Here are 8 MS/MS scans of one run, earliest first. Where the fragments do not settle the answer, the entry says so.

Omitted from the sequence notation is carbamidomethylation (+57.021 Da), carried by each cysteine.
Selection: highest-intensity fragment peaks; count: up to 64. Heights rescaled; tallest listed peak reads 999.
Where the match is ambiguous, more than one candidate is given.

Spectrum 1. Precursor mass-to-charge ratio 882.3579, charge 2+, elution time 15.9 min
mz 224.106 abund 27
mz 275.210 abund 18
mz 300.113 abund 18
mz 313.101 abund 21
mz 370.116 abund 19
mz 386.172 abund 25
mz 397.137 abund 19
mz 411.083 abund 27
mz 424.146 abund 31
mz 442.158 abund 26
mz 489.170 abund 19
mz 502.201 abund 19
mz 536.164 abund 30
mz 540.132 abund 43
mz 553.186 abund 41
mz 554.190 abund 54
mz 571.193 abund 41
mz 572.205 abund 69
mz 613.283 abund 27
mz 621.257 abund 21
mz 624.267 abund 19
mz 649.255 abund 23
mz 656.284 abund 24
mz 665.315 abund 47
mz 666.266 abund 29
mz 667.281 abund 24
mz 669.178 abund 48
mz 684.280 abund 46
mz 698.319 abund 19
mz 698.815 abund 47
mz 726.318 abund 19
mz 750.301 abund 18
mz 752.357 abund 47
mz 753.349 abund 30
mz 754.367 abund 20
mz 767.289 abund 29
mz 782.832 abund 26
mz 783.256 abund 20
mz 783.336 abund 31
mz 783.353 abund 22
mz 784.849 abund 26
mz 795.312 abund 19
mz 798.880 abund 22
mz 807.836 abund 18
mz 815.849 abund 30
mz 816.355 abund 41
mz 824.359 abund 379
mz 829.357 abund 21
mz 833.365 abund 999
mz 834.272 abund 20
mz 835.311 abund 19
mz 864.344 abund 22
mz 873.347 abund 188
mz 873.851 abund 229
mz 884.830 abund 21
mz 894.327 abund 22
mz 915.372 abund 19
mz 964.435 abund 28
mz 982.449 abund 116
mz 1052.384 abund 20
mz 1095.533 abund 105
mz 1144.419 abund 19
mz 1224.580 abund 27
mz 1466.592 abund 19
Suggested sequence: ES[Phospho]NEELTESCETKK (0.90)
Elemental formula: C66H111N18O34PS | Precursor mass error: +2.5 ppm | Backbone bonds with an ion: 5 of 13 | Observed mass: 1762.701 Da
Fragment ions:
275.210 y2
752.357 y6
982.449 y8
1095.533 y9
1224.580 y10
540.132 b4
669.178 b5
964.435 y8-H2O
442.158 b4-H3PO4
571.193 b5-H3PO4
684.280 b6-H3PO4
833.365 parent-H3PO4 2+
873.347 parent-H2O 2+
873.851 parent-NH3 2+

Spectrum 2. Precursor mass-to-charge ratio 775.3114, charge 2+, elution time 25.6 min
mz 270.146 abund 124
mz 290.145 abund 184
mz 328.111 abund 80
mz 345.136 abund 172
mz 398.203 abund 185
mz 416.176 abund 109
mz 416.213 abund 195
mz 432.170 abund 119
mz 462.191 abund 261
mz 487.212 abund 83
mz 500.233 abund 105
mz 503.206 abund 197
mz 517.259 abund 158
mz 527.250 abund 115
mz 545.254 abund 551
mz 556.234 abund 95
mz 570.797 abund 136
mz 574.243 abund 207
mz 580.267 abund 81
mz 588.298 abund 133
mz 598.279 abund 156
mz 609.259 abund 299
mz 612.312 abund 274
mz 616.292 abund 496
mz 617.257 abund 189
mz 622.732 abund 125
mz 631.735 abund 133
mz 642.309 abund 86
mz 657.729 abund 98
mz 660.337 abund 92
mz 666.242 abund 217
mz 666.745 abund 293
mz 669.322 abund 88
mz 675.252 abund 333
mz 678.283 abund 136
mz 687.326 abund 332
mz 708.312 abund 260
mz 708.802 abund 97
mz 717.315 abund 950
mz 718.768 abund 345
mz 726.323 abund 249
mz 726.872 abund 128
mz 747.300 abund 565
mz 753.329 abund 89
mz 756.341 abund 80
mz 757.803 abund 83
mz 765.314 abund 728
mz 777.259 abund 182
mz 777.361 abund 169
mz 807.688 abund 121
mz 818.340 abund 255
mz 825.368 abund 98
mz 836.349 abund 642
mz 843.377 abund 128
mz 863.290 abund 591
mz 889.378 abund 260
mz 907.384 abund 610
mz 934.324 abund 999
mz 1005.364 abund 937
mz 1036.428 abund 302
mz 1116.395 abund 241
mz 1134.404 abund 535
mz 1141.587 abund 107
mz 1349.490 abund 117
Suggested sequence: LSSQEAASS[Phospho]FGDDR (0.98)
Elemental formula: C59H93N18O29P | Precursor mass error: -0.7 ppm | Backbone bonds with an ion: 10 of 13 | Observed mass: 1548.608 Da
Fragment ions:
290.145 y2
462.191 y4
609.259 y5
863.290 y7
934.324 y8
1005.364 y9
1134.404 y10
631.735 y11 2+
1349.490 y12
675.252 y12 2+
718.768 y13 2+
416.213 b4
545.254 b5
616.292 b6
687.326 b7
678.283 y6-H3PO4
765.314 y7-H3PO4
836.349 y8-H3PO4
907.384 y9-H3PO4
1036.428 y10-H3PO4
1116.395 y10-H2O
622.732 y11-H2O 2+
666.242 y12-H2O 2+
270.146 b3-H2O
398.203 b4-H2O
598.279 b6-H2O
669.322 b7-H2O
843.377 b9-H3PO4
517.259 a5
588.298 a6
726.323 parent-H3PO4 2+
345.136 internal SQE
416.176 internal SQEA
432.170 internal SSQE
666.745 y12-H2O 2+ isotope

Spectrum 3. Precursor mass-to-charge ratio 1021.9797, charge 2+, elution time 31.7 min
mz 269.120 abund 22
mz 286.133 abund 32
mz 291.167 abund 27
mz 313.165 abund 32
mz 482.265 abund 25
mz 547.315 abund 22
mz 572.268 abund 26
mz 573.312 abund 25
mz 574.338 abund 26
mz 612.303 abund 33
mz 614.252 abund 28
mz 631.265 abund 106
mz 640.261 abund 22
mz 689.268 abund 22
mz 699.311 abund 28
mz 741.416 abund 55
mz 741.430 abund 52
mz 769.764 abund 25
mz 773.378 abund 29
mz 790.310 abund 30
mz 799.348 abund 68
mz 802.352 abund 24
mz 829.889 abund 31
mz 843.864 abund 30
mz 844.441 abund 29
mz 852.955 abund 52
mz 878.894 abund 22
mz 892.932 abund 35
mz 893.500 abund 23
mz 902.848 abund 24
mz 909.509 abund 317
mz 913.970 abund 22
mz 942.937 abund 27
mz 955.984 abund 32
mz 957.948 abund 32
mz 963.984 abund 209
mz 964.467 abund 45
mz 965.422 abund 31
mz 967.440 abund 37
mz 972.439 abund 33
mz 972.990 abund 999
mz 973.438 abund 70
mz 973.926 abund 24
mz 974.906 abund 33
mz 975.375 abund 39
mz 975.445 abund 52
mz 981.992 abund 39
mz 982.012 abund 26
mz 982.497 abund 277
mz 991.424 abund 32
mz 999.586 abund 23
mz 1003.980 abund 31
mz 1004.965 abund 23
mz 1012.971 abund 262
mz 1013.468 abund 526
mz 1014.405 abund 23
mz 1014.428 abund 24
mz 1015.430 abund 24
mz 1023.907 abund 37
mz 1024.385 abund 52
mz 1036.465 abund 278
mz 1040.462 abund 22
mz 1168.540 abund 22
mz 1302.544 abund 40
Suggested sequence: EESREPAPAS[Phospho]PAPAGVEIR (0.90)
Elemental formula: C83H136N25O33P | Precursor mass error: -1.1 ppm | Backbone bonds with an ion: 6 of 18 | Observed mass: 2041.945 Da
Fragment ions:
741.430 y7
909.509 y9
892.932 y17 2+
631.265 b5
799.348 b7
967.440 b9
1302.544 b12
1036.465 b10-H3PO4
972.990 parent-H3PO4 2+
1012.971 parent-H2O 2+
1013.468 parent-NH3 2+

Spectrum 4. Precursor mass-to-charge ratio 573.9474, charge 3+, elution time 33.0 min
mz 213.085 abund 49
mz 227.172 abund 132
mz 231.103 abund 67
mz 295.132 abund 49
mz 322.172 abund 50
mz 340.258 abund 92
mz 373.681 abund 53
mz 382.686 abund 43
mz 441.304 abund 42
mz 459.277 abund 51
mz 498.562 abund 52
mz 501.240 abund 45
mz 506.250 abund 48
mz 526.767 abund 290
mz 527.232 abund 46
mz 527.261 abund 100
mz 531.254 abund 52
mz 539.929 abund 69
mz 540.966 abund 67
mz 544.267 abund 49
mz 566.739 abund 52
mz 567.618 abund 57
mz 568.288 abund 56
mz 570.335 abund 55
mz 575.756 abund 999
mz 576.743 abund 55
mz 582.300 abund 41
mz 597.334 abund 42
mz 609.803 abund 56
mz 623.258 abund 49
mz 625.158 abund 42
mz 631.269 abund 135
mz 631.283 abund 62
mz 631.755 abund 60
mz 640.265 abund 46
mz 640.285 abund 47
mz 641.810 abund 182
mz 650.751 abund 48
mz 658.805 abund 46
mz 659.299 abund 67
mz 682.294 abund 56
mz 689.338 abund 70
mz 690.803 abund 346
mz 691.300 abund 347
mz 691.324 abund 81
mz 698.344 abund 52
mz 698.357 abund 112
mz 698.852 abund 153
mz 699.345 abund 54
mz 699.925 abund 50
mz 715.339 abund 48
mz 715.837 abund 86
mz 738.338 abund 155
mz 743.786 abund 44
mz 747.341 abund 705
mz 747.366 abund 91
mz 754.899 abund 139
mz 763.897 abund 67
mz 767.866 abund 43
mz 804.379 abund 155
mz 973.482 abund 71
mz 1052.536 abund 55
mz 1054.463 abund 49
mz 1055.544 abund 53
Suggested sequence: ILLTEPPM[Oxidation]NPT[Phospho]KNR (0.90)
Elemental formula: C71H123N20O25PS | Precursor mass error: -12.9 ppm | Backbone bonds with an ion: 5 of 13 | Observed mass: 1718.820 Da
Fragment ions:
527.232 y8 2+
575.756 y9 2+
640.285 y10 2+
690.803 y11 2+
747.341 y12 2+
498.562 y12 3+
227.172 b2
340.258 b3
441.304 b4
1052.536 y9-H3PO4
526.767 y9-H3PO4 2+
631.269 y10-H2O 2+
631.755 y10-NH3 2+
641.810 y11-H3PO4 2+
658.805 y11-CH4SO 2+
682.294 y11-NH3 2+
698.357 y12-H3PO4 2+
715.339 y12-CH4SO 2+
738.338 y12-H2O 2+
754.899 y13-H3PO4 2+
568.288 parent-NH3 3+
691.300 y11 2+ isotope

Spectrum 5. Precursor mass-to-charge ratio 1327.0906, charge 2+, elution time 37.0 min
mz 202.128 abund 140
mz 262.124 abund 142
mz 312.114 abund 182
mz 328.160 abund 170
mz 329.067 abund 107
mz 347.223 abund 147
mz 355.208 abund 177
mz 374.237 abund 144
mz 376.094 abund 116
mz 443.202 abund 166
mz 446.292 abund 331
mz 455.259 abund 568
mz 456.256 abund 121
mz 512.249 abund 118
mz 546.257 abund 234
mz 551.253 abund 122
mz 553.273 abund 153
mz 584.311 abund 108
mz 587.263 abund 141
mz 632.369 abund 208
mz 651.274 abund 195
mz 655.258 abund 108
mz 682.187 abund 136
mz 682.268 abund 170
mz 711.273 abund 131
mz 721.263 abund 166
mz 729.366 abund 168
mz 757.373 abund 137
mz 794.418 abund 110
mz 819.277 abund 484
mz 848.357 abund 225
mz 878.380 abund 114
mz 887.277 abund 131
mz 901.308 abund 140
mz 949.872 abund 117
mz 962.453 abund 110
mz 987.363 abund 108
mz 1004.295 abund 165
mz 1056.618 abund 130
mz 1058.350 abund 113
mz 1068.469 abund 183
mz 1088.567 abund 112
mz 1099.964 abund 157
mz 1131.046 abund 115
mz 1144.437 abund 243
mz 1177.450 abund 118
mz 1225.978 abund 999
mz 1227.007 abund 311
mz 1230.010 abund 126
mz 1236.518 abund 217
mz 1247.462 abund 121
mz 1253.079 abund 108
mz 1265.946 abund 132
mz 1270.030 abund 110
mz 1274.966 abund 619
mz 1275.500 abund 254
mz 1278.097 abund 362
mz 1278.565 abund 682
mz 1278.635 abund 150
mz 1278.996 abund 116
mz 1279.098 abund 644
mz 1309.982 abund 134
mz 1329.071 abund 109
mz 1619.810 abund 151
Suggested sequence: GKEELAEAEIIKDS[Phospho]PDS[Phospho]PEPPNK (0.60)
Observed mass: 2652.167 Da
Fragment ions:
455.259 y4
584.311 y5
848.357 y7
757.373 b7
1099.964 b19 2+
962.453 y9-H3PO4
1278.097 parent-H3PO4 2+

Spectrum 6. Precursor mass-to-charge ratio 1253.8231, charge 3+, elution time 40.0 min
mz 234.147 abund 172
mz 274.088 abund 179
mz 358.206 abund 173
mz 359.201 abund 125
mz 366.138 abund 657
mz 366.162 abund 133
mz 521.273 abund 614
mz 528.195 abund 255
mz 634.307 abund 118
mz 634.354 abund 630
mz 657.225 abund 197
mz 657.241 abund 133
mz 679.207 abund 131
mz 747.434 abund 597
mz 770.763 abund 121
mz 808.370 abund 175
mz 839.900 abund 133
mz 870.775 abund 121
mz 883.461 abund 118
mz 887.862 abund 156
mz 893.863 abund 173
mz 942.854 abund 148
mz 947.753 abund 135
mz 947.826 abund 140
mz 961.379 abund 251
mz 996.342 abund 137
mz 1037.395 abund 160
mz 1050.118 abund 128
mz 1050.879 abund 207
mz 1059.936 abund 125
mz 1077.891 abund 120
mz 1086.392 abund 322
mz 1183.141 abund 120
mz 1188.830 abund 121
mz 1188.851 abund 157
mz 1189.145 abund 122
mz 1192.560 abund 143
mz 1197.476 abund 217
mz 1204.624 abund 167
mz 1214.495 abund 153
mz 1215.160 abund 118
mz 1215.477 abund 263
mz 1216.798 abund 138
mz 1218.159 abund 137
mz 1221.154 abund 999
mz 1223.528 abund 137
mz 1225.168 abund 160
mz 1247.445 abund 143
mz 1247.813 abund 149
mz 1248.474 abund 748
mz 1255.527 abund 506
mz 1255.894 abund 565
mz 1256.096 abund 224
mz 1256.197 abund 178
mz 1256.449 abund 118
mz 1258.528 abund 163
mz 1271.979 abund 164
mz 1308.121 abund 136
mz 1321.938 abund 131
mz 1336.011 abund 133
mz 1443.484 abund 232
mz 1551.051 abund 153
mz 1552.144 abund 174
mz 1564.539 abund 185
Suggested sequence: TGEEREEEEEEQIS[Phospho]ESES[Phospho]EDEENEIIYNPK (0.35) / T[Phospho]GEEREEEEEEQISESES[Phospho]EDEENEIIYNPK (0.25) / TGEEREEEEEEQIS[Phospho]ES[Phospho]ESEDEENEIIYNPK (0.15) / T[Phospho]GEEREEEEEEQISES[Phospho]ESEDEENEIIYNPK (0.10)
Positional isomers that this scan does not fully resolve.
Observed mass: 3758.447 Da
Fragment ions under the best match:
358.206 y3
521.273 y4
634.354 y5
747.434 y6
1086.392 y17 2+
1336.011 y21 2+
942.854 b15 2+
1050.879 b17 2+
1256.449 b20 2+
1037.395 y17-H3PO4 2+
1077.891 y17-NH3 2+
893.863 b15-H3PO4 2+
1247.445 b20-H2O 2+
1271.979 b21-H3PO4 2+
1221.154 parent-H3PO4 3+
1247.813 parent-H2O 3+

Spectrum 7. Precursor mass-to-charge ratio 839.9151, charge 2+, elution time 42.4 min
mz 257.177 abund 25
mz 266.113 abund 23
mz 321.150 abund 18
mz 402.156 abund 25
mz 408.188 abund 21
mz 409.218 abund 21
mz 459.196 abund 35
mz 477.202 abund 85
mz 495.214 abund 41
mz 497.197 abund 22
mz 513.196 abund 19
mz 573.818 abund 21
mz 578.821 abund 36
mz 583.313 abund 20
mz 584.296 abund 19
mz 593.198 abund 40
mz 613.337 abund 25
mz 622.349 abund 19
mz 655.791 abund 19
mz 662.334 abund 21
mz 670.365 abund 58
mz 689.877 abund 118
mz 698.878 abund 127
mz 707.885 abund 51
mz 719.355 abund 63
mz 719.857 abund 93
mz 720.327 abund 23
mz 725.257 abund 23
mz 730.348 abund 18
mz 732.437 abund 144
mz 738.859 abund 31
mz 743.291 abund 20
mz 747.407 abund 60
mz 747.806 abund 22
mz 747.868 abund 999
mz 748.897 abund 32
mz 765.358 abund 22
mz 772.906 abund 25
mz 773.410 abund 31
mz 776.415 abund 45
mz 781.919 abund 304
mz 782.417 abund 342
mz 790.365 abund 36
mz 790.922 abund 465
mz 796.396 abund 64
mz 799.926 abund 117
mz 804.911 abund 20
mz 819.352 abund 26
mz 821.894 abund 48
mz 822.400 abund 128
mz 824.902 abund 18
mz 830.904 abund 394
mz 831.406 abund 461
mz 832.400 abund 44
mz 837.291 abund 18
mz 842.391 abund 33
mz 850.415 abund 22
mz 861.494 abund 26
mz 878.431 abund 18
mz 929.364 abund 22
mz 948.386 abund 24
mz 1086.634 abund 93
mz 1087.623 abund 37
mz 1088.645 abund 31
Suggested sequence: SPGPSS[Phospho]PKEPLLFSR (0.65) / SPGPS[Phospho]SPKEPLLFSR (0.30)
Positional isomers that this scan does not fully resolve.
Observed mass: 1677.816 Da
Fragment ions under the best match:
409.218 y3
732.437 y6
861.494 y7
1086.634 y9
719.355 y12 2+
747.868 y13 2+
796.396 y14 2+
593.198 b6
670.365 y12-H3PO4 2+
698.878 y13-H3PO4 2+
738.859 y13-H2O 2+
747.407 y14-H3PO4 2+
321.150 b4-H2O
408.188 b5-H2O
495.214 b6-H3PO4
929.364 b9-H2O
790.922 parent-H3PO4 2+
830.904 parent-H2O 2+
831.406 parent-NH3 2+
719.857 y12 2+ isotope

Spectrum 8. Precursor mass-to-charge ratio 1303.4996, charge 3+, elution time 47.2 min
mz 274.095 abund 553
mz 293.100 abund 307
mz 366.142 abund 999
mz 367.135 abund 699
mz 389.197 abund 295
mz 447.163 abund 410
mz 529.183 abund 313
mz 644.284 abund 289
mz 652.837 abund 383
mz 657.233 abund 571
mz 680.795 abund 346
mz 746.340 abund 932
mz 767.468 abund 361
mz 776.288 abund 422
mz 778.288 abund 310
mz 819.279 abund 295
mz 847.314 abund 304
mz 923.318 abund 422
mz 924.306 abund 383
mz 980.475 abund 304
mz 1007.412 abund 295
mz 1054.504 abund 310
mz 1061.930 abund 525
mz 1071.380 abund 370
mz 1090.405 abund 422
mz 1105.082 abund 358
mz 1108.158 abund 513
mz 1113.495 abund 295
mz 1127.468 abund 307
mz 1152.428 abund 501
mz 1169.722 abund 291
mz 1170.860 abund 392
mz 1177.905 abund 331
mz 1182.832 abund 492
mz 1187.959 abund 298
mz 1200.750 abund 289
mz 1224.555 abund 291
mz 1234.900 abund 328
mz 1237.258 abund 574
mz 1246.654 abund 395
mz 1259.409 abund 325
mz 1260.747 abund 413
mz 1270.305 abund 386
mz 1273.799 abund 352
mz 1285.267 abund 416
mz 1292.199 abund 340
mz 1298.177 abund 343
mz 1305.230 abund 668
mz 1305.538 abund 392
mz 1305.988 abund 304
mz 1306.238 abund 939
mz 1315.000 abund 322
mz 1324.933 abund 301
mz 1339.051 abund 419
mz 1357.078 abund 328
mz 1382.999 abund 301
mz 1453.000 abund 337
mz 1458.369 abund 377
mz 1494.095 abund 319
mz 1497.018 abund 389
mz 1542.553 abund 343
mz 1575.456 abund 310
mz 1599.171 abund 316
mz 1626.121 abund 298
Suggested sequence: GQNM[Oxidation]DDVM[Oxidation]VLVDS[Phospho]EEEEEEEEEEDAAVGEQEGAR (0.45) / EKQEEEVDYESEEEEEREGEENDDEDM[Oxidation]QEER picked at isotope +1 (0.15)
Different peptides fit this precursor.
Observed mass: 3907.477 Da
Fragment ions under the best match:
746.340 y7
680.795 y13 2+
447.163 b4
776.288 b7
923.318 b8
1187.959 y21-H2O 2+

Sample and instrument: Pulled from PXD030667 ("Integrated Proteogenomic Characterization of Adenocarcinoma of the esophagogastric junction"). This sample is of Homo sapiens origin. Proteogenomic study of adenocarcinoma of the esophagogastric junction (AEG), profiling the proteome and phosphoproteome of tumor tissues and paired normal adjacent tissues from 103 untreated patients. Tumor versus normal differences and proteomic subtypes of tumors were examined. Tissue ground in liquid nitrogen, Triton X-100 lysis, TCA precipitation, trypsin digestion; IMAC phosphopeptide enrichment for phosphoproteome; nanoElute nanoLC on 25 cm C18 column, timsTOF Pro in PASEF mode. The proteins underwent trypsin digestion.